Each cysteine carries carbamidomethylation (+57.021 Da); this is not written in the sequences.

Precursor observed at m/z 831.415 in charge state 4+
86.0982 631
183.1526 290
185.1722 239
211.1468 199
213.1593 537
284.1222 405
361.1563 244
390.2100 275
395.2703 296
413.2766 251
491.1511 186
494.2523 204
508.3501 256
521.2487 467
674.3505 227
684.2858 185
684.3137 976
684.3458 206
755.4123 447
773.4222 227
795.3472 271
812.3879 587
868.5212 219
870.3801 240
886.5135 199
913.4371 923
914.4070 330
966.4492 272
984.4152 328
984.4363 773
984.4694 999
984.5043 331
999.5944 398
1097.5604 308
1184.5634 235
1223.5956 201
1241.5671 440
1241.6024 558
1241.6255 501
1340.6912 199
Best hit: VLLSICSLLTDCNPADPLVGSIATQYMTNR
Posterior probability: 0.90
PTMs: only the fixed ones
Formula: C142H236N38O47S3
Theoretical neutral mass: 3321.6407 Da
Share of listed intensity explained: 67%
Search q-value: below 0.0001
Precursor neutral mass: 3321.631 Da
Assigned peaks:
86.0982 631 imm. L/I
183.1526 290 unknown
185.1722 239 unknown
211.1468 199 internal-PL
213.1593 537 b2
284.1222 405 internal-PAD
361.1563 244 internal-SIC
390.2100 275 y3
395.2703 296 b4-H2O
413.2766 251 b4
491.1511 186 unknown
494.2523 204 unknown
508.3501 256 b5-H2O
521.2487 467 y4
674.3505 227 unknown
684.2858 185 unknown
684.3137 976 y5
684.3458 206 unknown
755.4123 447 b7-H2O
773.4222 227 b7
795.3472 271 y6-NH3
812.3879 587 y6
868.5212 219 unknown
870.3801 240 unknown
886.5135 199 b8
913.4371 923 y7
914.4070 330 unknown
966.4492 272 y8-H2O
984.4152 328 unknown
984.4363 773 unknown
984.4694 999 y8
984.5043 331 unknown
999.5944 398 b9
1097.5604 308 y9
1184.5634 235 y10
1223.5956 201 y11-H2O
1241.5671 440 unknown
1241.6024 558 y11
1241.6255 501 unknown
1340.6912 199 unknown

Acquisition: This one is from Homo sapiens. Sample details: material: induced pluripotent stem cells; strain: 32R1-P32. The proteins were cleaved with trypsin. MS/MS acquired on TripleTOF 5600.